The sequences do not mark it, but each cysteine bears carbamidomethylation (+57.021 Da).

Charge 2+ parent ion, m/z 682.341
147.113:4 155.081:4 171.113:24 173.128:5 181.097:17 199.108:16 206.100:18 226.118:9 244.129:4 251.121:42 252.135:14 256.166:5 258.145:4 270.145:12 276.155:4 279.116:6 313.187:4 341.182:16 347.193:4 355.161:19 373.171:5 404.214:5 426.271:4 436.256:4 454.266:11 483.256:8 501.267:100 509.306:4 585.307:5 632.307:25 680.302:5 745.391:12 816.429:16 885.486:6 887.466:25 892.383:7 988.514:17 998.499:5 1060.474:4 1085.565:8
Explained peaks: y1 at 147.113 | y2 at 276.155 | y3 at 347.193 | y4 at 404.214 | y5 at 501.267 | y6 at 632.307 | y7 at 745.391 | y8 at 816.429 | y9 at 887.466 | y10 at 988.514 | y11 at 1085.565 | b2 at 279.116 | y2-H2O at 258.145 | y5-H2O at 483.256 | a2 at 251.121 | internal PG at 155.081 | internal PT-CO at 171.113 | internal PT-H2O at 181.097 | internal PT at 199.108 | internal PGA at 226.118 | internal TAA at 244.129 | internal PTA-H2O at 252.135 | internal AAL at 256.166 | internal PTA at 270.145 | internal PTAA at 341.182 | internal PGAE at 355.161 | internal PTAAL at 454.266 | internal PTAALM at 585.307
Best candidate: MFPTAALMPGAEK
Confidence: high
Explained intensity: 86%; Cleavages seen: 11 of 12; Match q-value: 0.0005; From protein: Pseudouridine 5'-phosphatase (PUDP, F6Q1R8); Organism: Equus caballus; Observed mass: 1362.667 Da
Apparently also in the isolation window: KGFIGPGIDVPAPDMSTGER, 3+, precursor 682.01. Ions: y6 at 680.302 | b9 at 885.486 | y8 at 892.383 | y10 at 1060.474

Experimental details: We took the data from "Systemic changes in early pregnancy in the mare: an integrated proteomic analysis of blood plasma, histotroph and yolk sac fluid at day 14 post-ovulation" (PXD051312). Derived from Equus caballus. Plasma lysed in Na2CO3 with inhibitors, sonicated, urea/thiourea denatured, reduced (DTT), alkylated (iodoacetamide), Lys-C/trypsin digested, lipids precipitated with formic acid, desalted; processed in batches of 12; LC-MS/MS on Orbitrap (Exactive Plus / Exploris 480). The protein sample was treated with trypsin for digestion. The fragments were produced by HCD.